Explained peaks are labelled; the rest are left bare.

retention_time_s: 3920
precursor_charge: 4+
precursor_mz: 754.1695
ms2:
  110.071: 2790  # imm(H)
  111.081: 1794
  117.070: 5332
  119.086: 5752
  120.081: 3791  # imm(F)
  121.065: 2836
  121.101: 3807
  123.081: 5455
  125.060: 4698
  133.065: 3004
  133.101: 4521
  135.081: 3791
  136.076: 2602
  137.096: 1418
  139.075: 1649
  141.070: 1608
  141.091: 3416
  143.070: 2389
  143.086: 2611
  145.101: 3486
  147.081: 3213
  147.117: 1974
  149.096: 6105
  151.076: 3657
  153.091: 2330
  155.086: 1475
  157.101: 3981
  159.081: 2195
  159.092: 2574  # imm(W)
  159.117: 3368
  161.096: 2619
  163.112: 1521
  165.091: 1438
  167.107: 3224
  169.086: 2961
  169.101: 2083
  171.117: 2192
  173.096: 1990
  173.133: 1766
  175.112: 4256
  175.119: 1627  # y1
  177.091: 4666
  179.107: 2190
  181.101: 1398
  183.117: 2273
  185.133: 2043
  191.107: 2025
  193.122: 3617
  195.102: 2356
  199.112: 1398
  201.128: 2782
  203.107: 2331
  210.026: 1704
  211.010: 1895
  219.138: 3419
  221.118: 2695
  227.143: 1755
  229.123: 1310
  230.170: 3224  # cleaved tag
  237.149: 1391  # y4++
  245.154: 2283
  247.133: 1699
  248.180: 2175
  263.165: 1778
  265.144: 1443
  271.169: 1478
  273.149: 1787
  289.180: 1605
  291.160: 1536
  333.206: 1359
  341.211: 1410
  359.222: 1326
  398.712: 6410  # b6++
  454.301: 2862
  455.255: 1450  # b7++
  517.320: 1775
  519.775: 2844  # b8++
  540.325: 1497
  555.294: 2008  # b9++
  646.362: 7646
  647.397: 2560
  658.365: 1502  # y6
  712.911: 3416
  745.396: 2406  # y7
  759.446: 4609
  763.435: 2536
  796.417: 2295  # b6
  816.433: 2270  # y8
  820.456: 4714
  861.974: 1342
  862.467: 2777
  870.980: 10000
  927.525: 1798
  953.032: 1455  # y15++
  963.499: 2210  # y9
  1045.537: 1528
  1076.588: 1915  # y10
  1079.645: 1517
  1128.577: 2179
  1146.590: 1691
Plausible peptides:
#1 [TMT6plex]-LHGSGDLEAWEK[TMT6plex]GVLFASGQNLAR: 0.90
Modifications: a TMT 6/10/11-plex tag on the N-terminus and a TMT 6/10/11-plex tag on K12 | Molecular formula: C129[13C]8H215N35[15N]2O39 | Precursor error: +10.0 ppm | Bond coverage: 11 of 23 | Protein: Cytosol aminopeptidase (Lap3, Q9CPY7) | Protein positions: 177-200 | Protein's organism: Mus musculus | Observed mass: 3012.649 Da | Order not fixed by the main ion series: L1-D6, W10-V14, G19-Q20, N21-A23

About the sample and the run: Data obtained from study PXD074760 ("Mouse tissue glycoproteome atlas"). Sample species: Mus musculus. This study builds a tissue-resolved N-glycoproteome and proteome atlas of adult male and female C57BL/6N mice across 19 tissues to find sex-linked glycosylation differences. For each tissue, digests from five male and five female mice plus a pooled reference were TMT11plex-labelled, then analysed as HILIC-enriched glycopeptide and unenriched peptide fractions. Protein cleavage by trypsin. Instrument and fragmentation method: Orbitrap Exploris 240, HCD.